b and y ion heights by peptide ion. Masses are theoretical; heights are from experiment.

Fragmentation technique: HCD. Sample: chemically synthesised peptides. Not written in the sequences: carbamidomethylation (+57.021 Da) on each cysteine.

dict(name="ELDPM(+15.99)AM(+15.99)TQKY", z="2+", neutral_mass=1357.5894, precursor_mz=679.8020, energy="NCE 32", mz=[501.225,1001.443,310.176,757.355,686.318,539.282,1116.470,182.081,243.134,904.390,558.739,438.235,358.161,673.286,452.699,602.249,1229.554], intensity=[100,45,44,33,15,15,13,12,12,12,5,5,4,2,2,1,1], annotation=["y8²⁺","y8","y2","y6","y5","y4","y9","y1","b2","y7","y9²⁺","y3","b3","b6","y7²⁺","b5","y10"])

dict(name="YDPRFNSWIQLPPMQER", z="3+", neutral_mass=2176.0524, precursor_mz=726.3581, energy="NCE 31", mz=[757.366,379.187,660.313,998.509,870.450,1066.474,901.462,1179.558,533.741,654.312,1307.617,279.098,590.283,330.660,175.119,710.854,880.395,1420.701,949.988,1111.593,435.729,432.220], intensity=[100,38,16,14,14,12,10,9,8,6,5,4,4,4,3,3,3,3,2,1,1,1], annotation=["y6","y6²⁺","y5","y8","y7","b8","y14²⁺","b9","b8²⁺","b10²⁺","b10","b2","b9²⁺","y5²⁺","y1","b11²⁺","b7","b11","y15²⁺","y9","y7²⁺","y3"])

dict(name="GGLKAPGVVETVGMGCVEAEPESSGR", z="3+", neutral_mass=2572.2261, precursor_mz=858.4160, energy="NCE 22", mz=[632.300,961.422,583.332,832.380,761.342,1277.543,1465.605,971.474,505.287,1060.491,733.306,833.364,680.409,806.913,1108.636,427.266,779.477,871.434,316.654,1220.521,757.379,648.853,677.363,906.953,454.764,406.204,908.520,1165.658,319.172,1009.568,782.840,610.764,704.795,639.275,232.140,554.822,1296.698,1408.583,390.242,1353.719,356.229,530.749,1073.991,535.247,1513.750,1564.673,581.341,481.215,947.419,175.119,1084.522,1128.038,228.134,1612.819,381.175,1171.554,1665.721,1941.941,340.708], intensity=[100,38,35,33,27,25,18,17,17,15,14,14,14,14,11,11,11,11,11,10,10,10,9,9,9,9,8,7,6,6,6,6,5,5,5,5,4,4,4,3,3,3,2,2,2,2,1,1,1,1,1,1,1,1,1,1,1,1,1], annotation=["y6","y9","b13²⁺","y8","y7","y12","y14","b20²⁺","b11²⁺","y10","y14²⁺","y16²⁺","b8","b17²⁺","b12","b5","b9","b18²⁺","y6²⁺","y11","b16²⁺","b14²⁺","b15²⁺","b19²⁺","b10²⁺","y4","b10","b13","y3","b11","y15²⁺","y11²⁺","y13²⁺","y12²⁺","y2","b12²⁺","b14","y13","b9²⁺","b15","b4","y10²⁺","y21²⁺","y5","b16","y15","b7","y9²⁺","y18²⁺","y1","b22²⁺","b23²⁺","b3","b17","y7²⁺","b24²⁺","y16","b20","b8²⁺"])

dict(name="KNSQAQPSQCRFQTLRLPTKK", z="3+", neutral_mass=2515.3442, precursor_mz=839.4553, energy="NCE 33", mz=[930.517,1137.610,1194.632,1030.065,994.547,1094.094,243.145,657.331,473.308,330.177,1185.627,147.113,529.273,275.208], intensity=[100,63,52,41,27,16,12,9,9,5,5,5,4,4], annotation=["y15²⁺","y19²⁺","y20²⁺","y17²⁺","y16²⁺","y18²⁺","b2","b6","y4","b3","b20²⁺","y1","b5","y2"])

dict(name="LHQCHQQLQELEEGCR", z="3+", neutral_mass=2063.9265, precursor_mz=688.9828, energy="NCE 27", mz=[466.711,651.804,892.383,587.283,523.253,763.340,251.150,650.256,1020.441,907.899,521.214,1133.526,392.171,708.346,402.682,843.870,772.867,1045.500,804.357,932.416,676.298,379.209,1261.584,763.854,695.325,837.389,976.429,382.174,175.119,510.724,539.240,335.150,567.266,1389.643,631.296], intensity=[100,87,69,66,65,62,61,61,55,53,33,29,26,23,21,21,16,16,15,14,13,12,11,11,4,4,4,4,4,3,3,3,2,2,2], annotation=["b7²⁺","b10²⁺","y7","b9²⁺","b8²⁺","y6","b2","y5","y8","y14²⁺","y4","y9","y3","b11²⁺","b6²⁺","y13²⁺","b12²⁺","b8","b6","b7","b5","b3","y10","y12²⁺","y11²⁺","b13²⁺","y15²⁺","y6²⁺","y1","y8²⁺","b4","y2","y9²⁺","y11","y10²⁺"])

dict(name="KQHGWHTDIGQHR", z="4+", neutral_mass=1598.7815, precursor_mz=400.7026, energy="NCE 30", mz=[497.258,312.178,175.119,610.342,495.731,725.369,440.236,305.675,826.417,482.241,387.693,249.133,156.593,448.550,330.823,413.712,321.830,257.161,603.792,637.320,672.321,394.220,197.614,580.783,132.078], intensity=[100,54,48,37,33,27,26,23,20,16,15,12,12,11,9,7,7,6,6,3,3,3,2,2,2], annotation=["y4","y2","y1","y5","b8²⁺","y6","y3","y5²⁺","y7","y8²⁺","b6²⁺","y4²⁺","y2²⁺","y11³⁺","b8³⁺","y7²⁺","y8³⁺","b2","y10²⁺","b5","y11²⁺","b3","b3²⁺","b10²⁺","b3³⁺"])

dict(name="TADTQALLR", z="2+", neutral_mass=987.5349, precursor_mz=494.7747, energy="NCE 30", mz=[816.457,173.092,701.430,472.324,600.383,288.119,887.495,175.119,401.287,288.203,389.167,351.219,300.695,517.225,588.262,408.732], intensity=[100,40,37,30,23,14,11,10,10,8,4,2,1,1,1,1], annotation=["y7","b2","y6","y4","y5","b3","y8","y1","y3","y2","b4","y6²⁺","y5²⁺","b5","b6","y7²⁺"])

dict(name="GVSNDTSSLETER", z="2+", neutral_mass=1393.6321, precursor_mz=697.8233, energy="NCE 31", mz=[821.400,922.448,1037.475,734.368,1238.550,534.252,157.097,647.336,1151.517,405.209,175.119,1220.528,244.129,304.162,473.199], intensity=[100,91,70,63,53,37,32,32,29,25,24,12,6,5,3], annotation=["y7","y8","y9","y6","y11","y4","b2","y5","y10","y3","y1","b12","b3","y2","b5"])

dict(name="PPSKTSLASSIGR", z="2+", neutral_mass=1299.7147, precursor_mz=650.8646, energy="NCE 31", mz=[602.338,891.489,790.442,1106.616,1203.669,590.326,553.812,410.240,703.410,510.296,1019.584,519.289,195.113,175.119,282.145,432.257,1126.610,232.140,782.441,711.404,511.287,345.224,956.505], intensity=[100,40,23,20,19,16,12,12,9,8,7,7,6,5,4,3,3,3,2,1,1,1,1], annotation=["y12²⁺","y9","y8","y11","y12","y6","y11²⁺","b4","y7","y10²⁺","y10","y5","b2","y1","b3","y4","b12","y2","b8","b7","b5","y3","b10"])

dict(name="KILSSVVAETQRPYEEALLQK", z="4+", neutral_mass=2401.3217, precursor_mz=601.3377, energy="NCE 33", mz=[628.403,838.436,738.396,802.918,727.471,529.334,388.255,275.171,147.113,687.872,887.970,501.340,572.377,623.843,701.419,798.508,355.270,1090.578,545.793,364.239,442.302,927.551,399.758,242.186,314.705,915.983,1374.738,559.293], intensity=[100,79,51,50,30,23,19,19,17,17,16,10,9,8,7,7,5,4,3,3,2,2,2,1,1,1,1,1], annotation=["b6","y14²⁺","y12²⁺","y13²⁺","b7","b5","y3","y2","y1","y11²⁺","y15²⁺","y4","y5","y10²⁺","y6","b8","b3","y9","y9²⁺","b7²⁺","b4","b9","b8²⁺","b2","b6²⁺","b16²⁺","y11","y14³⁺"])

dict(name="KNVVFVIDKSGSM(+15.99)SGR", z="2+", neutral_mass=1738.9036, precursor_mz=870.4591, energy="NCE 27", mz=[1053.499,1299.636,1152.568,940.415,825.388,687.419,441.282,806.412,915.530,342.214,697.293,588.350,800.503,1398.705,749.390,699.856,610.261,243.145,1043.625,175.119,650.322], intensity=[100,98,87,82,78,65,62,56,53,45,45,42,35,31,30,22,21,16,16,10,9], annotation=["y10","y12","y11","y9","y8","b6","b4","y15²⁺","b8","b3","y7","b5","b7","y13","y14²⁺","y13²⁺","y6","b2","b9","y1","y12²⁺"])

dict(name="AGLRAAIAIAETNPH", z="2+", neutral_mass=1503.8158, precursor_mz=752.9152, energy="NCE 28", mz=[253.130,1252.701,156.077,837.531,1037.610,668.300,468.220,1138.658,908.568,724.446,653.409,367.172,454.787,419.269,519.309,569.833,852.421,675.380,597.263,398.251,626.854,540.325,781.384,688.886,965.505,362.727,717.397,1107.579,129.066,469.288,1036.542], intensity=[100,63,52,17,12,10,9,8,8,7,6,6,6,5,5,4,4,3,3,3,3,2,2,1,1,1,1,1,1,1,1], annotation=["y2","b13","y1","b9","b11","y6","y4","b12","b10","b8","b7","y3","b10²⁺","b9²⁺","b11²⁺","b12²⁺","y8","b14²⁺","y5","b4","b13²⁺","b6","y7","y13²⁺","y9","b8²⁺","y14²⁺","y11","b2","b5","y10"])

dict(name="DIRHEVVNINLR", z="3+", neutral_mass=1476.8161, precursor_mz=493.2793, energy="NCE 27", mz=[629.373,375.698,326.164,728.441,651.321,425.233,750.389,402.246,515.330,482.254,522.278,625.360,827.510,849.458,963.501,261.643,385.219,364.724,538.796,175.119,288.203,229.118,595.817,315.190,956.552,258.169,547.309], intensity=[100,97,79,65,40,34,34,30,29,27,21,13,12,9,6,6,6,5,5,5,5,4,2,2,2,1,1], annotation=["y5","b6²⁺","b5²⁺","y6","b5","b7²⁺","b6","y3","y4","b8²⁺","b4","y10²⁺","y7","b7","b8","b4²⁺","b3","y6²⁺","b9²⁺","y1","y2","b2","b10²⁺","y5²⁺","y8","y4²⁺","y9²⁺"])

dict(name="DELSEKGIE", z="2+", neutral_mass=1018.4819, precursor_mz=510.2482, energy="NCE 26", mz=[245.077,662.336,775.420,148.060,872.436,759.352,358.161,575.304,388.213,446.261,445.193,261.145,702.330,318.166,436.722,574.235,380.180,904.462,452.735], intensity=[100,77,69,35,23,14,14,12,12,9,4,2,2,1,1,1,1,1,1], annotation=["b2","y6","y7","y1","b8","b7","b3","y5","y7²⁺","y4","b4","y2","b6","y3","b8²⁺","b5","b7²⁺","y8","y8²⁺"])